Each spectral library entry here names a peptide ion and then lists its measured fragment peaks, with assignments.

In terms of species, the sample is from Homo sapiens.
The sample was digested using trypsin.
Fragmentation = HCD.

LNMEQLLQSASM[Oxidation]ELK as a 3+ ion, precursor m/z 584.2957
120.081(16)
129.102(19) = y_1-H2O
130.086(17) = y_1-NH3
131.081(15)
147.113(33) = y_1
171.077(14)
171.149(21)
172.072(19)
183.113(22)
199.180(62) = int. LL-CO
211.107(21) = b_2-NH3
214.156(14) = int. QL-CO
227.176(22) = int. LL
228.134(79) = b_2
240.099(14) = int. EQ-H2O
242.151(32) = int. QL
246.090(19) = int. NM
258.109(21) = int. EQ
260.197(33) = y_2
261.091(19) = int. ME
271.140(31)
353.183(13)
355.235(14) = int. QLL
359.174(18) = b_3
364.114(16)
371.231(13) = y_3-H2O
375.134(20) = int. NME
384.225(14)
389.149(50) = int. MEQ
389.239(18) = y_3
446.217(22) = y_8-H2O++
471.187(19) = b_4-NH3
486.166(18)
488.222(19) = b_4
502.234(13) = int. MEQL
503.186(23)
505.247(15)
559.309(35) = y_5-CH4SO
571.262(15)
599.248(26) = b_5-NH3
616.274(74) = b_5
623.308(63) = y_5
625.317(13)
626.839(13)
630.348(30) = y_6-CH4SO
684.329(16)
694.344(47) = y_6
695.334(18)
696.355(14)
701.363(13) = a_6
712.338(30) = b_6-NH3
717.378(89) = y_7-CH4SO
729.360(54) = b_6
781.376(100) = y_7
827.428(18)
828.413(55)
845.439(37) = y_8-CH4SO
874.400(14)
891.427(17) = y_8-H2O
892.409(54) = y_8-NH3
908.510(18)
909.430(44) = y_8
960.508(14)
1022.517(13) = y_9
Estimated probability: 0.99